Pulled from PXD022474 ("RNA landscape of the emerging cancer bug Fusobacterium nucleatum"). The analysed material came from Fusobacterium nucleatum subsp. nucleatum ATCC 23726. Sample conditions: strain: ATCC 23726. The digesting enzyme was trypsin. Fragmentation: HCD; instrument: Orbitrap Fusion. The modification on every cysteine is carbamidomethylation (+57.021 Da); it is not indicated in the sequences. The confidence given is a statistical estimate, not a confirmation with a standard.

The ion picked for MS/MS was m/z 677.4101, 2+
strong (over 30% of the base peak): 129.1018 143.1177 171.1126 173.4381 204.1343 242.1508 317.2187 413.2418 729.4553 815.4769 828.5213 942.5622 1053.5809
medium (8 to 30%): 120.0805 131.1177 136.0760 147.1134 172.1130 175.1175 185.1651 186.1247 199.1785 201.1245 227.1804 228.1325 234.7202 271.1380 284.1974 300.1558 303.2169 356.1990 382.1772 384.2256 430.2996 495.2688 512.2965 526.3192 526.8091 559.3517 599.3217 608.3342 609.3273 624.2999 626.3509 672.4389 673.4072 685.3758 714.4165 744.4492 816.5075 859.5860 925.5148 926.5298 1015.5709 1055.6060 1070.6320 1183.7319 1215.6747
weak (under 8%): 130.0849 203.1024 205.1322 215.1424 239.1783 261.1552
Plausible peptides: {"GILQNVGLELLGK": 0.99}
Molecular formula: C61H108N16O18
Theoretical neutral mass: 1352.8028 Da
Precursor mass error: +2.1 ppm
Protein: Electron transfer flavoprotein FAD-binding domain protein (etfA, D5RDU7)
Species: Fusobacterium nucleatum
Order not shown by the fragments: G1-I2
Annotated peaks:
m/z 129.1018: y1-18
m/z 130.0849: y1-17
m/z 143.1177: a2
m/z 147.1134: y1
m/z 171.1126: b2
m/z 186.1247: y2-18
m/z 204.1343: y2
m/z 242.1508: int. LQ
m/z 284.1974: b3
m/z 300.1558: int. GLE
m/z 317.2187: y3
m/z 384.2256: int. NVGL
m/z 413.2418: int. GLEL
m/z 430.2996: y4
m/z 526.8091: y10-18^2
m/z 559.3517: y5
m/z 608.3342: b6-17
m/z 672.4389: y6
m/z 729.4553: y7
m/z 828.5213: y8
m/z 942.5622: y9
m/z 1053.5809: y10-17
m/z 1070.6320: y10